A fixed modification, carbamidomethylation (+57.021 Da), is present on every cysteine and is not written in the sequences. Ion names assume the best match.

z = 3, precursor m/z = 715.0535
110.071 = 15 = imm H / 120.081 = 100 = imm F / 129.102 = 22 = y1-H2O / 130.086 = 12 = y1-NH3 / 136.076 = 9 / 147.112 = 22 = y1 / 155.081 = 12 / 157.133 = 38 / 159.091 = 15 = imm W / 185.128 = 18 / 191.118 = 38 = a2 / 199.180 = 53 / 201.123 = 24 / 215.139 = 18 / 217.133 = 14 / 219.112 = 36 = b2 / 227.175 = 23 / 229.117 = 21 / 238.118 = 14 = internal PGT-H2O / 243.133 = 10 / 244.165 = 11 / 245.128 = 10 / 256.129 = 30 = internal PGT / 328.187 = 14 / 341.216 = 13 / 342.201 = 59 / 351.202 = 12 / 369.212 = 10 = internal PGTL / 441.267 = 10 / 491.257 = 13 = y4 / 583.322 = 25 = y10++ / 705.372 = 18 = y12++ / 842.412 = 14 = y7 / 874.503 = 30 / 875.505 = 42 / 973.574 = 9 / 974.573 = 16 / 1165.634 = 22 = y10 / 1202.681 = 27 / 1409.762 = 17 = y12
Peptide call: AFFPGTLPFPLLHVDTGWK
Estimated probability: 90%
Molecular formula: C107H151N23O24
Calculated mass: 2142.1302 Da
Bonds covered: 6 of 18
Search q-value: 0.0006

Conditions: The protease here was trypsin. Instrument = Q Exactive; fragmentation = HCD.